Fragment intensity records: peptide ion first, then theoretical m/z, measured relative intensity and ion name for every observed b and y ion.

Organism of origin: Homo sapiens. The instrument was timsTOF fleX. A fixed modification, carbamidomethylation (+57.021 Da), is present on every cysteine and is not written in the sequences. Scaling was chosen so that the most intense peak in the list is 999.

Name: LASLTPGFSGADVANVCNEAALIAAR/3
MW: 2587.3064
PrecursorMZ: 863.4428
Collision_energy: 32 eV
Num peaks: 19
246.156 968 y2
430.277 530 y4
486.292 571 b5
543.361 928 y5
594.314 907 y11^2
614.398 377 y6
651.335 418 y12^2
787.435 785 b8
793.901 999 y15^2
901.447 989 y18^2
928.521 418 y9
1002.525 520 b11
1003.492 866 y20^2
1052.018 714 y21^2
1088.552 652 y10
1187.620 591 y11
1287.658 357 b14
1301.663 204 y12
1372.700 438 y13

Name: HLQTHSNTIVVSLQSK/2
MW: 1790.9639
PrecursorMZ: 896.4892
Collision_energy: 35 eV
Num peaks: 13
251.150 905 b2
475.287 740 y4
562.320 611 y5
704.347 341 b6
760.456 999 y7
818.390 270 b7
1032.522 729 b9
1131.591 423 b10
1175.663 611 y11
1230.659 482 b11
1312.722 118 y12
1541.828 353 y14
1558.834 282 b14

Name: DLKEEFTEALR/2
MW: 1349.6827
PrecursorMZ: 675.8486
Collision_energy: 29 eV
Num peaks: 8
359.240 132 y3
486.256 481 b4
589.330 999 y5
615.298 626 b5
736.399 879 y6
865.441 638 y7
994.484 325 y8
1122.579 578 y9

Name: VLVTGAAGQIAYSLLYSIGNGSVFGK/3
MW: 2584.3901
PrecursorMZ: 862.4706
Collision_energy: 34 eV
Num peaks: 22
351.203 658 y3
413.276 301 b4
450.271 674 y4
537.303 373 y5
541.334 325 b6
564.788 698 y11^2
612.372 872 b7
677.872 888 y13^2
708.367 785 y7
765.389 999 y8
878.473 531 y9
910.536 412 b10
965.505 618 y10
981.573 436 b11
1023.039 174 y20^2
1058.557 412 y21^2
1128.568 190 y11
1144.636 325 b12
1231.668 341 b13
1241.652 190 y12
1243.668 222 y25^2
1457.836 381 b15